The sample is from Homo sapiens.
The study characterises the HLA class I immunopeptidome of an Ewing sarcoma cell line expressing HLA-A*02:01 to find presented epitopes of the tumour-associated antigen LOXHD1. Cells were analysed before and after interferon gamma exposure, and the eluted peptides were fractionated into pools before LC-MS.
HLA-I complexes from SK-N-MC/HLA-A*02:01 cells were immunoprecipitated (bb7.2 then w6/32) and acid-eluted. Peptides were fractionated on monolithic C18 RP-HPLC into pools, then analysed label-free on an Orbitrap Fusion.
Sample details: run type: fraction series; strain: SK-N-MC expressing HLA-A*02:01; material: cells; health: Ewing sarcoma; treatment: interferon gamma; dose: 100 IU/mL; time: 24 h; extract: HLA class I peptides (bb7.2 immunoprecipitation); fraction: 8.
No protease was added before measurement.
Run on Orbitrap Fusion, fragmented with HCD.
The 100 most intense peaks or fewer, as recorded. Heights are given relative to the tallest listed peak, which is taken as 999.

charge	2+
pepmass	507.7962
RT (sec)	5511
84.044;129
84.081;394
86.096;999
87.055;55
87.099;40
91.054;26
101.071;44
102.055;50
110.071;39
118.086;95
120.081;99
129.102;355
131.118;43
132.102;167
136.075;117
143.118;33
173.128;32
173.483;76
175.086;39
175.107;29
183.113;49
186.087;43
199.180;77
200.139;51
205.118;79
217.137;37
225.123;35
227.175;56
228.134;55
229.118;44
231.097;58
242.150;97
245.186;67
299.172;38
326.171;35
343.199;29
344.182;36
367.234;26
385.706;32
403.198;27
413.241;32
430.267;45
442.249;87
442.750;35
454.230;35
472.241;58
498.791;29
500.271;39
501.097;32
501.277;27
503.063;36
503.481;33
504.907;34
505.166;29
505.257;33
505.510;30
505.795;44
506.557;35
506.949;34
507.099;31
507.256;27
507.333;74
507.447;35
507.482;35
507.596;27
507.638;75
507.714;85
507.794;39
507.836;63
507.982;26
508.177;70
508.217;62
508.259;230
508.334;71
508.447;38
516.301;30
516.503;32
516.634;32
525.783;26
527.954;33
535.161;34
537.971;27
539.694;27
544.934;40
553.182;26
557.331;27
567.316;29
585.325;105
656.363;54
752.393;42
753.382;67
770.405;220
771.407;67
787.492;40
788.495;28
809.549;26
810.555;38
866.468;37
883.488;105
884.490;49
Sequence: LQTEIANLL
P(correct): 99%
Chemical formula: C45H79N11O15 | Error: +2.1 ppm | Share of listed intensity explained: 43% | Backbone bonds with an ion: 7 of 8 | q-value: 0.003 | Source protein: Protein c-Fos (FOS, P01100) | Protein positions: 179-187 | Neutral mass: 1013.578 Da | Order taken from the database: L1-Q2
Annotated peaks: 84.044 -> E-H2O immonium, 86.096 -> L/I immonium, 87.055 -> N immonium, 87.099 -> L/I immonium isotope, 101.071 -> Q immonium, 102.055 -> E immonium, 132.102 -> y1, 225.123 -> b2-NH3, 227.175 -> y2-H2O, 242.150 -> b2, 245.186 -> y2, 299.172 -> internal IAN, 326.171 -> b3-NH3, 343.199 -> b3, 344.182 -> internal TEI, 413.241 -> y4-NH3, 430.267 -> y4, 454.230 -> b4-H2O, 472.241 -> b4, 498.791 -> parent-H2O(2+), 507.794 -> parent(2+), 557.331 -> a5, 567.316 -> b5-H2O, 585.325 -> b5, 656.363 -> b6, 752.393 -> b7-H2O, 753.382 -> b7-NH3, 770.405 -> b7, 771.407 -> b7 isotope, 866.468 -> b8-NH3, 883.488 -> b8, 884.490 -> b8 isotope